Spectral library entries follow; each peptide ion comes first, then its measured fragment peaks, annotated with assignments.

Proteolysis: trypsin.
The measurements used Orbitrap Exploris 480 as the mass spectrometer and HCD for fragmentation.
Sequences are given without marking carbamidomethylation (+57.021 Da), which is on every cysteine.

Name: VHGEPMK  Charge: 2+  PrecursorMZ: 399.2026
• 698.327;13 "y_6"
• 651.292;4 "b_6"
• 623.296;2 "a_6"
• 616.257;2
• 589.319;7
• 580.271;3
• 575.293;2
• 571.308;2
• 570.234;3
• 561.270;46 "y_5"
• 552.224;18
• 534.213;2
• 524.229;6
• 520.252;8 "b_5"
• 509.235;2
• 486.239;3 "y_4-H2O"
• 485.213;2
• 476.224;3
• 461.214;3
• 460.276;3
• 451.232;2
• 423.233;2
• 423.199;26 "b_4"
• 421.183;10 "int. HGEP"
• 405.188;3 "b_4-H2O"
• 403.173;2
• 395.203;2 "a_4"
• 390.701;2
• 381.683;6
• 375.206;56 "y_3"
• 370.282;2
• 363.694;9
• 357.195;2 "y_3-H2O"
• 352.126;2
• 349.668;100 "y_6²⁺"
• 338.146;5
• 329.181;2
• 324.130;23 "int. HGE"
• 306.120;8 "int. HGE-H2O"
• 294.156;6 "b_3"
• 284.125;10 "int. GEP"
• 278.154;7 "y_2"
• 247.111;3
• 237.135;46 "b_2"
• 229.101;8 "int. PM"
• 220.108;24
• 218.150;10
• 209.140;19 "a_2"
• 209.104;12
• 201.105;6 "int. PM-CO"
• 195.087;8 "int. HG"
• 192.077;4
• 181.108;6
• 175.119;6
• 166.061;44
• 164.118;6
• 153.102;2
• 147.113;46 "y_1"
• 138.066;2
• 136.087;2
• 130.086;36 "y_1-NH3"
• 129.102;49 "y_1-H2O"
• 115.086;2
• 110.071;40 "Imm-H"
Probability correct: 99%

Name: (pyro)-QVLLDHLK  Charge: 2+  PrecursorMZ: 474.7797
• 861.497;5
• 760.450;5
• 738.450;39 "y_6"
• 720.441;4 "y_6-H2O"
• 689.360;7 "b_6"
• 661.369;4 "a_6"
• 629.409;8
• 625.366;100 "y_5"
• 607.357;14 "y_5-H2O"
• 592.344;10
• 589.358;5
• 564.351;5
• 546.340;4
• 530.341;6
• 512.282;80 "y_4"
• 494.272;11 "y_4-H2O"
• 479.261;26 "int. LLDH"
• 457.201;4
• 451.266;14
• 446.286;8
• 409.182;4
• 397.256;40 "y_3"
• 394.171;4
• 369.729;19 "y_6²⁺"
• 366.177;57 "int. LDH"
• 348.167;9
• 324.192;15 "b_3"
• 319.112;5
• 313.187;8 "y_5²⁺"
• 296.197;5 "a_3"
• 260.197;26 "y_2"
• 253.093;32 "int. DH"
• 251.151;15 "int. HL"
• 244.166;4
• 242.186;4 "y_2-H2O"
• 235.119;7
• 234.124;7
• 233.165;9
• 233.095;4
• 227.176;7 "int. LL"
• 225.098;6 "int. DH-CO"
• 223.155;6 "int. HL-CO"
• 215.139;5
• 211.108;8 "b_2"
• 205.101;4
• 201.123;9
• 199.181;22 "int. LL-CO"
• 197.128;5
• 185.165;5
• 183.113;69 "a_2"
• 175.119;11
• 173.128;5
• 170.060;4
• 159.091;18
• 159.077;5
• 157.133;5
• 157.097;8
• 147.113;31 "y_1"
• 141.066;5
• 136.076;19
• 130.086;17 "y_1-NH3"
• 129.102;39 "y_1-H2O"
• 120.081;36
• 110.071;29 "Imm-H"
Probability correct: 99%

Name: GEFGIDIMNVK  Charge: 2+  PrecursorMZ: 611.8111
• 1036.543;9 "y_9"
• 1022.599;19
• 1014.587;5
• 994.605;16
• 923.531;21
• 905.519;39
• 889.481;34 "y_8"
• 879.508;5
• 832.460;8 "y_7"
• 822.483;19
• 814.466;18
• 794.489;9
• 723.415;38
• 719.375;34 "y_6"
• 701.382;83
• 695.420;16
• 683.370;6
• 604.340;19
• 503.282;12
• 491.265;16 "y_4"
• 474.201;6 "int. DIMN"
• 462.268;6
• 453.265;14
• 441.237;6
• 391.161;5 "b_4"
• 390.198;10
• 362.212;5
• 360.224;12 "y_3"
• 351.195;14
• 348.213;7
• 343.198;6 "y_3-NH3"
• 312.192;6
• 294.182;5
• 286.138;5
• 261.156;12
• 251.103;9
• 246.091;5
• 243.133;6
• 229.119;8
• 215.139;8
• 211.144;6
• 205.099;12
• 201.124;12
• 199.108;10
• 197.129;6
• 187.071;20 "b_2"
• 185.165;7
• 183.149;6
• 183.113;7
• 175.119;9
• 173.129;9
• 171.113;11
• 159.076;22 "a_2"
• 157.134;6
• 157.097;7
• 147.113;19 "y_1"
• 143.118;15
• 141.066;11
• 136.076;19
• 130.086;10 "y_1-NH3"
• 130.050;6
• 129.102;29 "y_1-H2O"
• 120.081;100 "Imm-F"
• 110.071;13
Probability correct: 99%